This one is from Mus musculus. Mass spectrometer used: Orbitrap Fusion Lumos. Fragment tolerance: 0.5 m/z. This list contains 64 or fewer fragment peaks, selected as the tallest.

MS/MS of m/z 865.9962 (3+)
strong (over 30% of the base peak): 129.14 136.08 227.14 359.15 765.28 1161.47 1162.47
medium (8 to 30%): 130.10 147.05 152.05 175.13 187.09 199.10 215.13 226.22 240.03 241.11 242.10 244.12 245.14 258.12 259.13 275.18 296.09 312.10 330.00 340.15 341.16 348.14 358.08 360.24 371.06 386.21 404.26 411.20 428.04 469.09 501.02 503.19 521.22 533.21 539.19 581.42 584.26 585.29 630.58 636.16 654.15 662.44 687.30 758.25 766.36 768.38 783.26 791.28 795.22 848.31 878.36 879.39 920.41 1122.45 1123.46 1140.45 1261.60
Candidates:
1) ES(+79.97)DDKPEIEDVGS(+79.97)DEEEEEKK | 99%
Modified residues: phosphorylation on S2 and phosphorylation on S13
Organism: Mus musculus
Precursor neutral mass: 2594.967 Da
Order not shown by the fragments: E1-D14
Fragment ions:
- 129.14: y1-H2O
- 1161.47: b19^2
- 581.42: y10-H3PO4^2
- 275.18: y2
- 791.28: y6
- 920.41: y7
- 147.05: y1
- 1140.45: b10-H3PO4
- 662.44: y5
- 199.10: b2-H3PO4
- 404.26: y3
- 533.21: y4
- 783.26: b7-H3PO4
- 386.21: y3-H2O
- 258.12: y2-NH3